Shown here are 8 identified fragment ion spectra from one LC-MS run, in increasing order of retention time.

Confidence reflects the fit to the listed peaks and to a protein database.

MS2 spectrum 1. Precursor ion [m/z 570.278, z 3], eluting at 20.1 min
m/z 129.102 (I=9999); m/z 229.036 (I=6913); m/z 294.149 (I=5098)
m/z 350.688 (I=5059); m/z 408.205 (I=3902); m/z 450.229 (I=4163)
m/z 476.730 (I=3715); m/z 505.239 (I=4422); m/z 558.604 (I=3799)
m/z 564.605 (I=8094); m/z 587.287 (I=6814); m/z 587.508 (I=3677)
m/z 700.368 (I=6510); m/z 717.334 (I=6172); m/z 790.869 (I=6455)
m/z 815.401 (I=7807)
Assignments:
| m/z | ion |
|---|---|
| 450.229 | y4 |
| 587.287 | y5 +H |
| 294.149 | y5++ |
| 700.368 | y6 +I |
| 350.688 | y6++ |
| 815.401 | y7 +D |
| 408.205 | y7++ |
| 476.730 | y8++ +H |
| 790.869 | y13++ |
| 505.239 | b8++ |
| 717.334 | y12-H2O++ |
| 564.605 | parent-NH3+++ |
Putative peptide: KEEQELHDIHSTRS, probability 90%
Modifications: none
Share of listed intensity explained: 74%
Backbone bonds with an ion: 6 of 13
Species: Homo sapiens

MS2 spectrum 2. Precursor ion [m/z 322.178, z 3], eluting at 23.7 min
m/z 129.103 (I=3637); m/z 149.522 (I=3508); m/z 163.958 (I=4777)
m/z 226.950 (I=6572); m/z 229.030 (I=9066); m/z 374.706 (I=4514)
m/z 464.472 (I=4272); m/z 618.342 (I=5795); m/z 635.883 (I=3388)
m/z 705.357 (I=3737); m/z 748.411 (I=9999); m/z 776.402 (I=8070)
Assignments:
| m/z | ion |
|---|---|
| 618.342 | b5 |
| 705.357 | b6 +S |
| 776.402 | b7 +A |
| 748.411 | a7 |
Putative peptide: KRAFDSAVA, probability 90%
Modifications: none
Share of listed intensity explained: 41%
Backbone bonds with an ion: 3 of 8
Species: Homo sapiens

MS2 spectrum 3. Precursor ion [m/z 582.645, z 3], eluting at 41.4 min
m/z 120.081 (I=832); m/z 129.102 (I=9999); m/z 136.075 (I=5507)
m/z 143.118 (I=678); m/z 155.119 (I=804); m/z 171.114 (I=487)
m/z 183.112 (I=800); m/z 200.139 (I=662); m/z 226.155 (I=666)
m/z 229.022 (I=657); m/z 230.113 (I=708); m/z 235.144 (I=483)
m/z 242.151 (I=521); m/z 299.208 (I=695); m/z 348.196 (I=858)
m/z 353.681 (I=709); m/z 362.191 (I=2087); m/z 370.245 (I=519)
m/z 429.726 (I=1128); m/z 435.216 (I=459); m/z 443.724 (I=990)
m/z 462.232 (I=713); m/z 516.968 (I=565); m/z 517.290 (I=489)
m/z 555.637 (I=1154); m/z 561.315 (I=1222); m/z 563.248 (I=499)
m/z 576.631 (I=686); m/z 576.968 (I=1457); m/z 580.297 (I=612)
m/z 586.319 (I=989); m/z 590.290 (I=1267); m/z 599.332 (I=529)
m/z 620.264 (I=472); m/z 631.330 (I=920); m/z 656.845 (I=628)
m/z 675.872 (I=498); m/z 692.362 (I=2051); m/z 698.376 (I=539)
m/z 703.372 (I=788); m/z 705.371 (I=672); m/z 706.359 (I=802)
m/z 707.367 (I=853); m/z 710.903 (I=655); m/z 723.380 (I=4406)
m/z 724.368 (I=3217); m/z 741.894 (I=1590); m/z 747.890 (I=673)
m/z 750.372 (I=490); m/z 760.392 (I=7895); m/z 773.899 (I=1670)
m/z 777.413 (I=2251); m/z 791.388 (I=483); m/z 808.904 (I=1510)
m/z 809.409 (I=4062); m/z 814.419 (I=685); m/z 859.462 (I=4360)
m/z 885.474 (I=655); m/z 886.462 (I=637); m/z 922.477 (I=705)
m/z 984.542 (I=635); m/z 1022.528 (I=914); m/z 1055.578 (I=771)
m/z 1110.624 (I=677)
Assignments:
| m/z | ion |
|---|---|
| 563.248 | y5 |
| 620.264 | y6 +G |
| 631.330 | y12++ |
| 724.368 | y14++ +AD |
| 773.899 | y15++ +V |
| 809.409 | y16++ +A |
| 200.139 | b2 +KA |
| 299.208 | b3 +V |
| 370.245 | b4 +A |
| 599.332 | y12-CH4SO++ |
| 692.362 | y14-CH4SO++ |
| 741.894 | y15-CH4SO++ |
| 777.413 | y16-CH4SO++ |
| 183.112 | b2-NH3 |
| 561.315 | parent-CH4SO+++ |
| 576.631 | parent-H2O+++ |
| 576.968 | parent-NH3+++ |
Putative peptide: KAVADAIRTSLGPKGM[Oxidation]D, probability 90%
Modifications: oxidation on M16
Share of listed intensity explained: 27%
Backbone bonds with an ion: 7 of 16
Species: Homo sapiens
Probably co-isolated: KTQIDHYVGIARDQT [z=3] - b5 586.319, y5 590.290, y6 703.372, b6 723.380, y7 760.392, y8 859.462, y9 1022.528

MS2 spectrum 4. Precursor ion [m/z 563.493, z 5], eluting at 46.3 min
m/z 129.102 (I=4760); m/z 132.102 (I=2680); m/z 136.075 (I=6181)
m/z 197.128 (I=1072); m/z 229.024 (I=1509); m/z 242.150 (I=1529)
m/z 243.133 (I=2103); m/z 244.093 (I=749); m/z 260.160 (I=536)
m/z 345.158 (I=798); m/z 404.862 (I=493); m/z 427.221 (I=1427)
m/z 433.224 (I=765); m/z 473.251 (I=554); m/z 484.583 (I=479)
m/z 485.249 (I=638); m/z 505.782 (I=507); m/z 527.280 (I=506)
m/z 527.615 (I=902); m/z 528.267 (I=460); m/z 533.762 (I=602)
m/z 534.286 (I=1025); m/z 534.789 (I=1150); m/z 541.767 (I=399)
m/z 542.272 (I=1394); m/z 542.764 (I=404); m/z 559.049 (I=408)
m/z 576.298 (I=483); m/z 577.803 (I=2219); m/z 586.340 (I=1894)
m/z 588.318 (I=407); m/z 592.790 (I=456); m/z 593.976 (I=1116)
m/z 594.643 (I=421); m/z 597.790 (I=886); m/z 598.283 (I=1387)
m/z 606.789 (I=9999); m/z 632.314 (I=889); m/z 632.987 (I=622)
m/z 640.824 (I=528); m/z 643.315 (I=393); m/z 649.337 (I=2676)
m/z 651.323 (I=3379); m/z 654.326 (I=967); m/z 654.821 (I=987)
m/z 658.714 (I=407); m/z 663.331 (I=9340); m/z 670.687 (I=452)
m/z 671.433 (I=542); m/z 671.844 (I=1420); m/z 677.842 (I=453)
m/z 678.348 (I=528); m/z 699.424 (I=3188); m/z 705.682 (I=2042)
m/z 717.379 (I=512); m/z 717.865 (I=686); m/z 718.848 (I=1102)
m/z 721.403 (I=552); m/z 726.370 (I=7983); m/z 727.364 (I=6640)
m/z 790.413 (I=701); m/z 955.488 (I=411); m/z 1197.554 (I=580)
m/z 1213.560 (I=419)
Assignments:
| m/z | ion |
|---|---|
| 505.782 | y10++ |
| 534.286 | y11++ +G |
| 577.803 | y12++ +S |
| 677.842 | y14++ +AE |
| 726.370 | y15++ +P |
| 484.583 | y15+++ |
| 790.413 | y16++ +K |
| 527.280 | y16+++ |
| 593.976 | y18+++ +AE |
| 632.314 | y19+++ +D |
| 651.323 | y20+++ +G |
| 705.682 | y21+++ +Y |
| 473.251 | b4 |
| 586.340 | b5 +L |
| 699.424 | b6 +L |
| 721.403 | y7-NH3 |
| 717.865 | y15-NH3++ |
| 244.093 | internal GDA |
| 345.158 | internal LC[Carbamidomethyl]A |
| 136.075 | immonium Y |
| 527.615 | y16+++ iso1 |
| 534.789 | y11++ iso1 |
| 678.348 | y14++ iso1 |
Putative peptide: KLC[Carbamidomethyl]ALLYGDAEKPAESGGSQPPRAAAR, probability 90%
Modifications: carbamidomethylation on C3
Share of listed intensity explained: 38%
Backbone bonds with an ion: 12 of 26
Species: Homo sapiens

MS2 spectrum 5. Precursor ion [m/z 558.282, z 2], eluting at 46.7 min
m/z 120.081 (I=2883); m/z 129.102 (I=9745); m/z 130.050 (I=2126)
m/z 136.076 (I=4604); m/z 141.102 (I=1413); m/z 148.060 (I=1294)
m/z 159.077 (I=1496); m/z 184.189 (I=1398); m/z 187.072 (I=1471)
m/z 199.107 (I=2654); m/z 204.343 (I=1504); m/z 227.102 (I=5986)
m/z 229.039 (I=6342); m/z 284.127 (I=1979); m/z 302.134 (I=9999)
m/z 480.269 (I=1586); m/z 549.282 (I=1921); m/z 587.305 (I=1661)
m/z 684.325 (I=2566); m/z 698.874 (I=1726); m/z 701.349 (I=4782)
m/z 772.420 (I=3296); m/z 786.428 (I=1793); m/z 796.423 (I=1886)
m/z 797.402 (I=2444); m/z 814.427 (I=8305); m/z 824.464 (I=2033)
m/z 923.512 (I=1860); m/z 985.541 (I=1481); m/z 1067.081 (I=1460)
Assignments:
| m/z | ion |
|---|---|
| 302.134 | y3 +PEG |
| 587.305 | b5 |
| 701.349 | b6 +N |
| 814.427 | b7 +L |
| 187.072 | y2-H2O |
| 284.127 | y3-H2O |
| 199.107 | b2-NH3 |
| 684.325 | b6-NH3 |
| 796.423 | b7-H2O |
| 797.402 | b7-NH3 |
| 549.282 | parent-H2O++ |
| 227.102 | internal PE |
Putative peptide: KSEELNLPEG, probability 90%
Modifications: none
Share of listed intensity explained: 49%
Backbone bonds with an ion: 3 of 9
Species: Homo sapiens

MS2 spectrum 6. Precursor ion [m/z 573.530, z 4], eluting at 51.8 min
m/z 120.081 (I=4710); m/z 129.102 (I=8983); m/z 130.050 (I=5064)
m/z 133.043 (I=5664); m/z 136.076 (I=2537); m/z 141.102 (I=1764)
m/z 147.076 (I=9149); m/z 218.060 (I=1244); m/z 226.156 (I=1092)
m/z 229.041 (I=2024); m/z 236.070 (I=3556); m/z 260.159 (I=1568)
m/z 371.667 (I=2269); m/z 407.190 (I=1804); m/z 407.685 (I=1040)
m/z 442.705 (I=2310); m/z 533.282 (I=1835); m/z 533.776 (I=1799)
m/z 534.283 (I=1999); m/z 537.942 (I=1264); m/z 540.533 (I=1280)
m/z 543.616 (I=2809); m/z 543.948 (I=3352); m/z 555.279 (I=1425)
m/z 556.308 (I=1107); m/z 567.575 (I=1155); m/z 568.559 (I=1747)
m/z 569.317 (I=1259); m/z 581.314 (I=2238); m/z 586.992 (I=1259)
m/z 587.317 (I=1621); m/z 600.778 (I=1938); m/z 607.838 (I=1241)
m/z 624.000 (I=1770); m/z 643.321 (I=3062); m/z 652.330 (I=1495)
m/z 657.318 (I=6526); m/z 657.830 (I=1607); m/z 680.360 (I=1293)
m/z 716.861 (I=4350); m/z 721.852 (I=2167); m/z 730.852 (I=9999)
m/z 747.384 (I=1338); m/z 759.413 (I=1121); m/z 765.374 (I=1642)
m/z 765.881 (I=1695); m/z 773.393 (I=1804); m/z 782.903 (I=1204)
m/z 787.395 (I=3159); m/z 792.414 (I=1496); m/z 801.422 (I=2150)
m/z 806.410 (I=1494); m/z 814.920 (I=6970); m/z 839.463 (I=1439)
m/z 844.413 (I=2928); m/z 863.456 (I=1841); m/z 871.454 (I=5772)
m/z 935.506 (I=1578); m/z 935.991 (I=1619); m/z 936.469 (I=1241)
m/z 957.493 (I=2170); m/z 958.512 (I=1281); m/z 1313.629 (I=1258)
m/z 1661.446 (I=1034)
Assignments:
| m/z | ion |
|---|---|
| 236.070 | y2 +C[Carbamidomethyl]G |
| 371.667 | b6++ |
| 407.190 | b7++ +A |
| 442.705 | b8++ +A |
| 765.374 | b14++ |
| 814.920 | b15++ +V |
| 543.616 | b15+++ |
| 871.454 | b16++ +L |
| 581.314 | b16+++ |
| 935.506 | b17++ +Q |
| 624.000 | b17+++ |
| 218.060 | y2-H2O |
| 806.410 | b15-NH3++ |
| 120.081 | immonium F |
| 133.043 | immonium C(cam) |
| 543.948 | b15+++ iso1 |
| 765.881 | b14++ iso1 |
Putative peptide: KSM[Oxidation]QNHAAVFRVGSVLQEGC[Carbamidomethyl]G, probability 90%
Modifications: oxidation on M3 and carbamidomethylation on C20
Share of listed intensity explained: 31%
Backbone bonds with an ion: 8 of 20
Species: Homo sapiens

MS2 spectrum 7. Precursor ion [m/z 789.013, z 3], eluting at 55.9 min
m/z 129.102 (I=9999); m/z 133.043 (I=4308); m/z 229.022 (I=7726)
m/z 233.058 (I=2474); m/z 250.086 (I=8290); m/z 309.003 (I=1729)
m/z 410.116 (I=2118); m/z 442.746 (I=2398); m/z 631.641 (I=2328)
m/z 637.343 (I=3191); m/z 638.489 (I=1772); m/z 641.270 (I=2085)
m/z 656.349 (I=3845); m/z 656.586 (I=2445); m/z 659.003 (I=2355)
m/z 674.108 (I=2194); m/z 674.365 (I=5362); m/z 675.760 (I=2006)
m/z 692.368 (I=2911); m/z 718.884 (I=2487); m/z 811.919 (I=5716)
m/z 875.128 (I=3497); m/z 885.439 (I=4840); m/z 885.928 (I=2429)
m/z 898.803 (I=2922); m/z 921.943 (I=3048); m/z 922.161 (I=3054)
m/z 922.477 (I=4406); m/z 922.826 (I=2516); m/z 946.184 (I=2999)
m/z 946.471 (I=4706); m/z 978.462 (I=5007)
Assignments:
| m/z | ion |
|---|---|
| 250.086 | y2 +C[Carbamidomethyl]A |
| 410.116 | y3 +C[Carbamidomethyl] |
| 637.343 | b11++ |
| 718.884 | b12++ +Y |
| 811.919 | b14++ +GE |
| 885.439 | b15++ +M[Oxidation] |
| 978.462 | b17++ +AD |
| 656.349 | b6-NH3 |
| 133.043 | immonium C(cam) |
Putative peptide: KLC[Carbamidomethyl]TVATLRETYGEM[Oxidation]ADC[Carbamidomethyl]C[Carbamidomethyl]A, probability 90%
Modifications: carbamidomethylation on C3, oxidation on M15, carbamidomethylation on C18 and carbamidomethylation on C19
Share of listed intensity explained: 34%
Backbone bonds with an ion: 6 of 19
Species: Homo sapiens

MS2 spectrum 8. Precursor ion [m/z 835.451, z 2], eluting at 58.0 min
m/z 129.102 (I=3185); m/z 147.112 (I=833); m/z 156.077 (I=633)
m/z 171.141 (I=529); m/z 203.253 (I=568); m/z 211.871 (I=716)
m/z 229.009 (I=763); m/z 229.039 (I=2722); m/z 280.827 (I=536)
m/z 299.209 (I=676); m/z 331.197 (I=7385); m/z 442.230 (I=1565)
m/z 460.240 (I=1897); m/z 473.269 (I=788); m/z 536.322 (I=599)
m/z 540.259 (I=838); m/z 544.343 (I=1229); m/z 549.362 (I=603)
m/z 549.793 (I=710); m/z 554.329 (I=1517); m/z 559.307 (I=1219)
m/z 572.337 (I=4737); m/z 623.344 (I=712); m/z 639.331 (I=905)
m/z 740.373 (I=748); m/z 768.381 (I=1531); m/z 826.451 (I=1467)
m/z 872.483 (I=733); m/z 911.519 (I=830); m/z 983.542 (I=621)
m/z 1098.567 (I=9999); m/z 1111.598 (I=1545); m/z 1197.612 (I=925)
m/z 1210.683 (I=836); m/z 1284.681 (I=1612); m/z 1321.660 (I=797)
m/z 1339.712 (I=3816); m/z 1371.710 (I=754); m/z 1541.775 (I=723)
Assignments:
| m/z | ion |
|---|---|
| 147.112 | y1 +K |
| 331.197 | y3 +PS |
| 460.240 | y4 +E |
| 559.307 | y5 +V |
| 872.483 | y8 +IAE |
| 1098.567 | y10 +PE |
| 549.793 | y10++ |
| 1197.612 | y11 +V |
| 1284.681 | y12 +S |
| 1371.710 | y13 +S |
| 1541.775 | y15 +GL |
| 299.209 | b3 +KGL |
| 473.269 | b5 +SS |
| 572.337 | b6 +V |
| 911.519 | b9 +PEI |
| 1111.598 | b11 +AE |
| 1210.683 | b12 +V |
| 1339.712 | b13 +E |
| 129.102 | y1-H2O |
| 442.230 | y4-H2O |
| 554.329 | b6-H2O |
| 544.343 | a6 |
| 826.451 | parent-H2O++ |
| 639.331 | internal PEIAEV |
Putative peptide: KGLSSVPEIAEVEPSK, probability 99%
Modifications: none
Share of listed intensity explained: 79%
Backbone bonds with an ion: 11 of 15
Species: Homo sapiens

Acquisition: In terms of species, the sample is from Homo sapiens. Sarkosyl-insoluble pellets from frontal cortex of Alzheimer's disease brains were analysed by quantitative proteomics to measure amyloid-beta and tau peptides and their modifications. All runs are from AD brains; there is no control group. The sample: material: frontal cortex; clinical group: Alzheimer's disease. Proteolytic enzyme: Lys-N. For these measurements the instrument was Orbitrap Eclipse and fragmentation was done by HCD.